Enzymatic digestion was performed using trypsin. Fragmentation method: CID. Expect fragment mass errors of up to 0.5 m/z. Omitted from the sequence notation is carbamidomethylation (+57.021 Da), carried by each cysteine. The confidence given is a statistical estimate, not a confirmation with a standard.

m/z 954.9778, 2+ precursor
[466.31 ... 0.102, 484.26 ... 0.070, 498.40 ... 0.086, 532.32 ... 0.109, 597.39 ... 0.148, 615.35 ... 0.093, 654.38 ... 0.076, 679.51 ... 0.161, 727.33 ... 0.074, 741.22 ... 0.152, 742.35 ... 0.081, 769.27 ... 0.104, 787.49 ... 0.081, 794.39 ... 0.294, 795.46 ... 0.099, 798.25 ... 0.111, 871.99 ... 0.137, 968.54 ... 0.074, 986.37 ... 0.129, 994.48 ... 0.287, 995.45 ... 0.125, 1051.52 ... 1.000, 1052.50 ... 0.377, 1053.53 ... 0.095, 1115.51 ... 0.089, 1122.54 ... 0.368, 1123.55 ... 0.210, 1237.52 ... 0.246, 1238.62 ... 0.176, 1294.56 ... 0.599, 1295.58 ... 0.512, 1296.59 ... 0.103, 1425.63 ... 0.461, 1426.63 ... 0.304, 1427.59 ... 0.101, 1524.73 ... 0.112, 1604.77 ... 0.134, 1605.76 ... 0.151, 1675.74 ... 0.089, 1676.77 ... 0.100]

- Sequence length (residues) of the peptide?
  It has 19 residues.

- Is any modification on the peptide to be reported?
  None.

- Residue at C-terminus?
  Lysine, i.e. K.

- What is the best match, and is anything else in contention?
  - VTIAVMGDAGAEDFNLASK - 99%

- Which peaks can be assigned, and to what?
  466.31: b(5)-H2O+ | 484.26: b(5)+ | 532.32: y(5)+ | 597.39: b(6)-H2O+ | 615.35: b(6)+ | 654.38: b(7)-H2O+ | 679.51: y(6)+ | 769.27: b(8)-H2O+ | 787.49: b(8)+ | 794.39: y(7)+ | 795.46: y(7)+ M+1 | 798.25: y(16)++ | 968.54: b(11)-H2O+ | 986.37: b(11)+ | 994.48: y(9)+ | 995.45: y(9)+ M+1 | 1051.52: y(10)+ | 1052.50: y(10)+ M+1 | 1115.51: b(12)+ | 1122.54: y(11)+ | 1123.55: y(11)+ M+1 | 1237.52: y(12)+ | 1238.62: y(12)+ M+1 | 1294.56: y(13)+ | 1295.58: y(13)+ M+1 | 1425.63: y(14)+ | 1426.63: y(14)+ M+1 | 1524.73: y(15)+ | 1604.77: b(16)+ | 1605.76: b(16)+ M+1 | 1675.74: b(17)+ | 1676.77: b(17)+ M+1

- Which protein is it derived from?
  Putative UVB-resistance protein (Bd2486, Q6MKB8, Bdellovibrio bacteriovorus), residues 338 to 356.